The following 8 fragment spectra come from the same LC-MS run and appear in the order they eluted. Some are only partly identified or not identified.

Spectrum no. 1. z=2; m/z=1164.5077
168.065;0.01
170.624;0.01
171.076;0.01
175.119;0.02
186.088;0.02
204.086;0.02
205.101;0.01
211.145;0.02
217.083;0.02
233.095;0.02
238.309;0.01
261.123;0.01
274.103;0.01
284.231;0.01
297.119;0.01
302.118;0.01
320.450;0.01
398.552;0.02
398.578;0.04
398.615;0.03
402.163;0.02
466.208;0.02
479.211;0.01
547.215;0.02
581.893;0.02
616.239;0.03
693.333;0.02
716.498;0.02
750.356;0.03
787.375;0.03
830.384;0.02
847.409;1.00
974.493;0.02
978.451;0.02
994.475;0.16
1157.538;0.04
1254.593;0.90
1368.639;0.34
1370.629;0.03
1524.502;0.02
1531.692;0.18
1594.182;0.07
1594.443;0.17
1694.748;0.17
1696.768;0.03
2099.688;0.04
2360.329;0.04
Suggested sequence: TMSEGQYYNPYFPGGGIGM[+31.9898]AR
Assignment confidence: 85%
Lower-ranked matches: none of these (15%)
Mass error: +0.9 ppm
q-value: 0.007
From protein: Cytochrome C1, putative (G4LZ24)
Peaks accounted for:
168.065;0.01 = ?
170.624;0.01 = ?
171.076;0.01 = ?
175.119;0.02 = y1
186.088;0.02 = int GQ
204.086;0.02 = ?
205.101;0.01 = a2
211.145;0.02 = ?
217.083;0.02 = int SE
233.095;0.02 = b2
238.309;0.01 = ?
261.123;0.01 = int PY
274.103;0.01 = int SEG
284.231;0.01 = ?
297.119;0.01 = ?
302.118;0.01 = b3-H2O
320.450;0.01 = ?
398.552;0.02 = ?
398.578;0.04 = ?
398.615;0.03 = ?
402.163;0.02 = int SEGQ
466.208;0.02 = y4
479.211;0.01 = ?
547.215;0.02 = ?
581.893;0.02 = ?
616.239;0.03 = b6-H2O
693.333;0.02 = y7
716.498;0.02 = ?
750.356;0.03 = y8
787.375;0.03 = ?
830.384;0.02 = y9-NH3
847.409;1.00 = y9
974.493;0.02 = ?
978.451;0.02 = ?
994.475;0.16 = y10
1157.538;0.04 = y11
1254.593;0.90 = y12
1368.639;0.34 = y13
1370.629;0.03 = ?
1524.502;0.02 = ?
1531.692;0.18 = y14
1594.182;0.07 = ?
1594.443;0.17 = ?
1694.748;0.17 = ?
1696.768;0.03 = ?
2099.688;0.04 = ?
2360.329;0.04 = ?

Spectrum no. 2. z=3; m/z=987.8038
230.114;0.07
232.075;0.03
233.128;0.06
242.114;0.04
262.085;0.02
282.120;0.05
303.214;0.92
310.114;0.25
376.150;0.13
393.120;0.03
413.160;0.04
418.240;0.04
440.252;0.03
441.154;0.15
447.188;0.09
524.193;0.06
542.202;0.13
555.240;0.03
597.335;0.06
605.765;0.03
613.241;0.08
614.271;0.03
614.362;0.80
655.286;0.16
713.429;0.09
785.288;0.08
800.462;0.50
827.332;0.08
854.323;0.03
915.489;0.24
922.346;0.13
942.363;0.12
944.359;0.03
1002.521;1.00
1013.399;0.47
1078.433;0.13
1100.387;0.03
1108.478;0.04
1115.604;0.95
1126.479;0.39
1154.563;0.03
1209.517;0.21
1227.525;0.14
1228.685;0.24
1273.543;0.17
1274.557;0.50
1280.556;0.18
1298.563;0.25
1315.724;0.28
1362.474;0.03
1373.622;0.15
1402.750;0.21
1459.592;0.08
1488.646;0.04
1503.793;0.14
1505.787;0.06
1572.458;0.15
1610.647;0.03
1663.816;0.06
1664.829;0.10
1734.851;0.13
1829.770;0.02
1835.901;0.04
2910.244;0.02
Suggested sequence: N[+0.9840]GHMTLGDDALTAC[+57.0215]TSSIISDSVPVDKR
Assignment confidence: 98%
Mass error: +1.4 ppm
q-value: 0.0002
From protein: LLGL domain-containing protein (A0A5K4FD99)
Peaks accounted for:
230.114;0.07 = ?
232.075;0.03 = int AC[+57.0215]
233.128;0.06 = ?
242.114;0.04 = ?
262.085;0.02 = int C[+57.0215]T
282.120;0.05 = a3
303.214;0.92 = y2
310.114;0.25 = b3
376.150;0.13 = ?
393.120;0.03 = ?
413.160;0.04 = a4
418.240;0.04 = y3
440.252;0.03 = int PVDK
441.154;0.15 = b4
447.188;0.09 = ?
524.193;0.06 = b5-H2O
542.202;0.13 = b5
555.240;0.03 = ?
597.335;0.06 = y5-NH3
605.765;0.03 = ?
613.241;0.08 = ?
614.271;0.03 = b12^2
614.362;0.80 = y5
655.286;0.16 = b6
713.429;0.09 = y6
785.288;0.08 = ?
800.462;0.50 = y7
827.332;0.08 = b8
854.323;0.03 = ?
915.489;0.24 = y8
922.346;0.13 = ?
942.363;0.12 = b9
944.359;0.03 = ?
1002.521;1.00 = y9
1013.399;0.47 = b10
1078.433;0.13 = ?
1100.387;0.03 = ?
1108.478;0.04 = b11-H2O
1115.604;0.95 = y10
1126.479;0.39 = b11
1154.563;0.03 = ?
1209.517;0.21 = b12-H2O
1227.525;0.14 = b12
1228.685;0.24 = y11
1273.543;0.17 = ?
1274.557;0.50 = ?
1280.556;0.18 = b13-H2O
1298.563;0.25 = b13
1315.724;0.28 = y12
1362.474;0.03 = ?
1373.622;0.15 = ?
1402.750;0.21 = y13
1459.592;0.08 = ?
1488.646;0.04 = ?
1503.793;0.14 = y14
1505.787;0.06 = ?
1572.458;0.15 = ?
1610.647;0.03 = ?
1663.816;0.06 = y15
1664.829;0.10 = y15 13C
1734.851;0.13 = y16
1829.770;0.02 = b18-NH3
1835.901;0.04 = y17
2910.244;0.02 = ?

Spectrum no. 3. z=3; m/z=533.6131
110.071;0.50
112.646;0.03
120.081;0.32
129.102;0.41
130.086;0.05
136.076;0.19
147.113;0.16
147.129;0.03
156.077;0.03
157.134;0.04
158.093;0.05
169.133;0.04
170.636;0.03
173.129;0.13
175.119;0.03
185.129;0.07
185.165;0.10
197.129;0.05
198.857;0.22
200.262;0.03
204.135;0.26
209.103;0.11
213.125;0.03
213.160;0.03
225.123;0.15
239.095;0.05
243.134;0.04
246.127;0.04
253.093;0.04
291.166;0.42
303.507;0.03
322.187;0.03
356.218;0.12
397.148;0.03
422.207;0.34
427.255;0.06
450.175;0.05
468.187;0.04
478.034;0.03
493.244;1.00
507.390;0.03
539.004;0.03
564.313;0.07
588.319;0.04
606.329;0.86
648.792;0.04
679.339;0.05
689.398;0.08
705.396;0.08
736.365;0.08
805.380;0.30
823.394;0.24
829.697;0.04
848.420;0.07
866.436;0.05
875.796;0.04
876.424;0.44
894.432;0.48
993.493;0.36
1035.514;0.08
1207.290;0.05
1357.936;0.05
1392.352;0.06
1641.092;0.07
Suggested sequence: [+43.0058]-SILAHNGSAVIAMSGK
Assignment confidence: 85%
Lower-ranked matches: none of these (15%)
Mass error: -4.5 ppm
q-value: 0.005
From protein: Proteasome subunit beta (G4LUJ6)
Peaks accounted for:
110.071;0.50 = imm H
112.646;0.03 = ?
120.081;0.32 = ?
129.102;0.41 = y1-H2O
130.086;0.05 = y1-NH3
136.076;0.19 = ?
147.113;0.16 = y1
147.129;0.03 = ?
156.077;0.03 = ?
157.134;0.04 = int LA-CO
158.093;0.05 = ?
169.133;0.04 = ?
170.636;0.03 = ?
173.129;0.13 = ?
175.119;0.03 = ?
185.129;0.07 = int LA
185.165;0.10 = int VI-CO
197.129;0.05 = ?
198.857;0.22 = ?
200.262;0.03 = ?
204.135;0.26 = y2
209.103;0.11 = int AH
213.125;0.03 = ?
213.160;0.03 = int VI
225.123;0.15 = ?
239.095;0.05 = ?
243.134;0.04 = ?
246.127;0.04 = ?
253.093;0.04 = ?
291.166;0.42 = y3
303.507;0.03 = ?
322.187;0.03 = int LAH
356.218;0.12 = ?
397.148;0.03 = ?
422.207;0.34 = y4
427.255;0.06 = ?
450.175;0.05 = ?
468.187;0.04 = ?
478.034;0.03 = ?
493.244;1.00 = y5
507.390;0.03 = ?
539.004;0.03 = ?
564.313;0.07 = ?
588.319;0.04 = y6-H2O
606.329;0.86 = y6
648.792;0.04 = ?
679.339;0.05 = ?
689.398;0.08 = ?
705.396;0.08 = y7
736.365;0.08 = b7
805.380;0.30 = ?
823.394;0.24 = ?
829.697;0.04 = ?
848.420;0.07 = ?
866.436;0.05 = ?
875.796;0.04 = ?
876.424;0.44 = b9-H2O
894.432;0.48 = b9
993.493;0.36 = ?
1035.514;0.08 = ?
1207.290;0.05 = ?
1357.936;0.05 = ?
1392.352;0.06 = ?
1641.092;0.07 = ?

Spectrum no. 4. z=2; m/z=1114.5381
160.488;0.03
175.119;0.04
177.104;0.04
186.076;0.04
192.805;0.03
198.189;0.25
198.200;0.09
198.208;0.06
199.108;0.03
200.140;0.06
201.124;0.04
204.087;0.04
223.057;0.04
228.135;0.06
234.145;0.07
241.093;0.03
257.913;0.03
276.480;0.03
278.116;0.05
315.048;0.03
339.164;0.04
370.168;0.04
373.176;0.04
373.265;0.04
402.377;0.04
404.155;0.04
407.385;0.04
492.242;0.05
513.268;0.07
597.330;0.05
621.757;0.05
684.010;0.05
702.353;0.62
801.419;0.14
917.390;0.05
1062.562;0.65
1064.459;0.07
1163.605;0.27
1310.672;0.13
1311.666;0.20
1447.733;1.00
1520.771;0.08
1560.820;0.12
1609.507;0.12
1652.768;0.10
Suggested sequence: NGSYNMIHFTPLQELGYSR isolated at M+1
Assignment confidence: 90%
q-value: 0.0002
From protein: Glycogen debranching enzyme (A0A3Q0KC14)
Peaks accounted for:
160.488;0.03 = ?
175.119;0.04 = y1
177.104;0.04 = ?
186.076;0.04 = ?
192.805;0.03 = ?
198.189;0.25 = ?
198.200;0.09 = ?
198.208;0.06 = ?
199.108;0.03 = int TP
200.140;0.06 = ?
201.124;0.04 = ?
204.087;0.04 = ?
223.057;0.04 = ?
228.135;0.06 = ?
234.145;0.07 = ?
241.093;0.03 = b3-H2O
257.913;0.03 = ?
276.480;0.03 = ?
278.116;0.05 = ?
315.048;0.03 = ?
339.164;0.04 = ?
370.168;0.04 = ?
373.176;0.04 = ?
373.265;0.04 = ?
402.377;0.04 = ?
404.155;0.04 = b4-H2O
407.385;0.04 = ?
492.242;0.05 = ?
513.268;0.07 = ?
597.330;0.05 = ?
621.757;0.05 = ?
684.010;0.05 = ?
702.353;0.62 = ?
801.419;0.14 = ?
917.390;0.05 = b8
1062.562;0.65 = y9
1064.459;0.07 = b9
1163.605;0.27 = y10
1310.672;0.13 = y11
1311.666;0.20 = y11 13C
1447.733;1.00 = y12
1520.771;0.08 = ?
1560.820;0.12 = y13
1609.507;0.12 = ?
1652.768;0.10 = ?

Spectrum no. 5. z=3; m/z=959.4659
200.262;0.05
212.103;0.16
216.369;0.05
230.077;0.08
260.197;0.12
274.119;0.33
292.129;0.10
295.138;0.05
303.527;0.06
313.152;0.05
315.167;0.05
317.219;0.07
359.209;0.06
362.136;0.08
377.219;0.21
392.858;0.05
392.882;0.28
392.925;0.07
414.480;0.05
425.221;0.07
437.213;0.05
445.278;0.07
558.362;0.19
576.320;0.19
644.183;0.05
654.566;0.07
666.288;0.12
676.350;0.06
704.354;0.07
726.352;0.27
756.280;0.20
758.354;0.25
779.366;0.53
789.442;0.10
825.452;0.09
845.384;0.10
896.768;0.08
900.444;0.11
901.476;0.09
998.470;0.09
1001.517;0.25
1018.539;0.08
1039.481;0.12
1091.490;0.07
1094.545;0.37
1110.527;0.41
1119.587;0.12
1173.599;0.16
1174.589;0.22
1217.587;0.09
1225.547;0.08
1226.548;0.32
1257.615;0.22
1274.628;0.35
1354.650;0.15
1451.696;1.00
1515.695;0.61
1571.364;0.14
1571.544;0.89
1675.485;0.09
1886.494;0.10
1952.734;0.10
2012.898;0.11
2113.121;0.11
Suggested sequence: NN[+0.9840]LADHLPYADYTLTGTNNNDIQGIK
Assignment confidence: 75%
Lower-ranked matches: N[+0.9840]NLADHLPYADYTLTGTNNNDIQGIK (25%)
Positional isomers that this scan does not fully resolve.
Peaks accounted for, taking the likeliest candidate:
200.262;0.05 = ?
212.103;0.16 = ?
216.369;0.05 = ?
230.077;0.08 = b2
260.197;0.12 = y2
274.119;0.33 = ?
292.129;0.10 = ?
295.138;0.05 = ?
303.527;0.06 = ?
313.152;0.05 = ?
315.167;0.05 = a3
317.219;0.07 = y3
359.209;0.06 = ?
362.136;0.08 = ?
377.219;0.21 = ?
392.858;0.05 = ?
392.882;0.28 = ?
392.925;0.07 = ?
414.480;0.05 = ?
425.221;0.07 = ?
437.213;0.05 = int LADH
445.278;0.07 = y4
558.362;0.19 = y5
576.320;0.19 = ?
644.183;0.05 = ?
654.566;0.07 = ?
666.288;0.12 = b6
676.350;0.06 = ?
704.354;0.07 = ?
726.352;0.27 = ?
756.280;0.20 = ?
758.354;0.25 = ?
779.366;0.53 = b7
789.442;0.10 = ?
825.452;0.09 = ?
845.384;0.10 = ?
896.768;0.08 = ?
900.444;0.11 = ?
901.476;0.09 = y8
998.470;0.09 = ?
1001.517;0.25 = ?
1018.539;0.08 = ?
1039.481;0.12 = b9
1091.490;0.07 = ?
1094.545;0.37 = ?
1110.527;0.41 = b10
1119.587;0.12 = ?
1173.599;0.16 = y11
1174.589;0.22 = y21^2
1217.587;0.09 = ?
1225.547;0.08 = b11
1226.548;0.32 = ?
1257.615;0.22 = y12-NH3
1274.628;0.35 = y12
1354.650;0.15 = ?
1451.696;1.00 = ?
1515.695;0.61 = ?
1571.364;0.14 = ?
1571.544;0.89 = ?
1675.485;0.09 = ?
1886.494;0.10 = ?
1952.734;0.10 = ?
2012.898;0.11 = ?
2113.121;0.11 = ?

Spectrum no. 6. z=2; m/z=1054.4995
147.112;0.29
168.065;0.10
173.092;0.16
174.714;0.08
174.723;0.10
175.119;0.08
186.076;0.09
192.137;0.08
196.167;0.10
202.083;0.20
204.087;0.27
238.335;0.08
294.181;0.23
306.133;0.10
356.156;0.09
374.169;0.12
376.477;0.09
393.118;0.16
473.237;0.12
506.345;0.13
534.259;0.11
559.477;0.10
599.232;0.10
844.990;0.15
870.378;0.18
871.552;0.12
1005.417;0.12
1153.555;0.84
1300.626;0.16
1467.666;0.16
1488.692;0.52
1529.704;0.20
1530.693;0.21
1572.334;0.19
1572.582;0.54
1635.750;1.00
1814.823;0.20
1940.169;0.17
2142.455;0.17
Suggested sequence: ATSNVFGMFPQNQIQEFK plus a sodium ion in place of a proton (+21.982 Da), site not determined
Assignment confidence: 40%
Lower-ranked matches: none of these (60%)
Peaks accounted for:
147.112;0.29 = y1
168.065;0.10 = ?
173.092;0.16 = b2
174.714;0.08 = ?
174.723;0.10 = ?
175.119;0.08 = ?
186.076;0.09 = ?
192.137;0.08 = ?
196.167;0.10 = ?
202.083;0.20 = int SN
204.087;0.27 = ?
238.335;0.08 = ?
294.181;0.23 = y2
306.133;0.10 = ?
356.156;0.09 = b4-H2O
374.169;0.12 = b4
376.477;0.09 = ?
393.118;0.16 = ?
473.237;0.12 = b5
506.345;0.13 = ?
534.259;0.11 = ?
559.477;0.10 = ?
599.232;0.10 = ?
844.990;0.15 = ?
870.378;0.18 = ?
871.552;0.12 = ?
1005.417;0.12 = ?
1153.555;0.84 = y9
1300.626;0.16 = y10
1467.666;0.16 = ?
1488.692;0.52 = y12
1529.704;0.20 = ?
1530.693;0.21 = ?
1572.334;0.19 = ?
1572.582;0.54 = ?
1635.750;1.00 = y13
1814.823;0.20 = b16
1940.169;0.17 = ?
2142.455;0.17 = ?

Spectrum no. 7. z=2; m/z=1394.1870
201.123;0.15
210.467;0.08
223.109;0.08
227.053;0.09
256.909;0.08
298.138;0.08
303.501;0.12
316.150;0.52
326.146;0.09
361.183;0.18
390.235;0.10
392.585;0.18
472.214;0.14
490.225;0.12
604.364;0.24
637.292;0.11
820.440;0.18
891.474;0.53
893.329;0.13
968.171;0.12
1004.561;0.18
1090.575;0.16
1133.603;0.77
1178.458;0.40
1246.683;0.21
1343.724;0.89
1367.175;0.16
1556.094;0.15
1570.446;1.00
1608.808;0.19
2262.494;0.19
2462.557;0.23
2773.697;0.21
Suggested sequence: TVDISYGGETGFNQAIELATDTLSGVK isolated at M+1
Assignment confidence: 45%
Lower-ranked matches: TVDISYGGETGFN[+0.9840]QAIELATDTLSGVK (35%); TVDISYGGETGFNQ[+0.9840]AIELATDTLSGVK (5%)
The 1 Da shift has two readings: isotope or deamidation.
From protein: Eukaryotic peptide chain release factor subunit 1 (G4LVG1)
Peaks accounted for, taking the likeliest candidate:
201.123;0.15 = b2
210.467;0.08 = ?
223.109;0.08 = ?
227.053;0.09 = ?
256.909;0.08 = ?
298.138;0.08 = b3-H2O
303.501;0.12 = ?
316.150;0.52 = b3
326.146;0.09 = ?
361.183;0.18 = ?
390.235;0.10 = y4
392.585;0.18 = ?
472.214;0.14 = ?
490.225;0.12 = ?
604.364;0.24 = y6
637.292;0.11 = ?
820.440;0.18 = y8
891.474;0.53 = y9
893.329;0.13 = ?
968.171;0.12 = ?
1004.561;0.18 = y10
1090.575;0.16 = ?
1133.603;0.77 = y11
1178.458;0.40 = ?
1246.683;0.21 = y12
1343.724;0.89 = ?
1367.175;0.16 = ?
1556.094;0.15 = ?
1570.446;1.00 = ?
1608.808;0.19 = ?
2262.494;0.19 = ?
2462.557;0.23 = ?
2773.697;0.21 = ?

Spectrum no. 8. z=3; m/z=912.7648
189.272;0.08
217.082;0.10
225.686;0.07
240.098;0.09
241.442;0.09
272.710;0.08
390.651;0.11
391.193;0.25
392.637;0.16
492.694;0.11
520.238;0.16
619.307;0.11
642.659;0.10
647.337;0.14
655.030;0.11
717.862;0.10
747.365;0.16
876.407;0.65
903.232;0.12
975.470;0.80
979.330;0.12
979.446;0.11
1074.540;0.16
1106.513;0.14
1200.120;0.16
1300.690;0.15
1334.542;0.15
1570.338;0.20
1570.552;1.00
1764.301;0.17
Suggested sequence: VFGETLGQVEADAESEVVEQVESER
Assignment confidence: 90%
Mass error: -1.8 ppm
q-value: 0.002
Specificity: one end was not made by the enzyme
Peaks accounted for:
189.272;0.08 = ?
217.082;0.10 = int ES
225.686;0.07 = ?
240.098;0.09 = ?
241.442;0.09 = ?
272.710;0.08 = ?
390.651;0.11 = ?
391.193;0.25 = y3
392.637;0.16 = ?
492.694;0.11 = ?
520.238;0.16 = y4
619.307;0.11 = y5
642.659;0.10 = ?
647.337;0.14 = b6
655.030;0.11 = ?
717.862;0.10 = ?
747.365;0.16 = y6
876.407;0.65 = y7
903.232;0.12 = ?
975.470;0.80 = y8
979.330;0.12 = ?
979.446;0.11 = ?
1074.540;0.16 = y9
1106.513;0.14 = ?
1200.120;0.16 = ?
1300.690;0.15 = ?
1334.542;0.15 = ?
1570.338;0.20 = ?
1570.552;1.00 = ?
1764.301;0.17 = ?

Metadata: The sample was prepared from Schistosoma mansoni. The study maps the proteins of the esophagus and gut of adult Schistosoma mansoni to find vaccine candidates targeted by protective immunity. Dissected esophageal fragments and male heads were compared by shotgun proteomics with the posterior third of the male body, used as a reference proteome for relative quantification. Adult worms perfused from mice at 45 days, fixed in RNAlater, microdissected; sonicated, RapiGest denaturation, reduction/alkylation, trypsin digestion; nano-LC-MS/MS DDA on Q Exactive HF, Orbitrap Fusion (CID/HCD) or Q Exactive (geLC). Experimental condition: material: esophageal fragment; time: adult, 45 days after mouse infection. The proteins underwent trypsin digestion.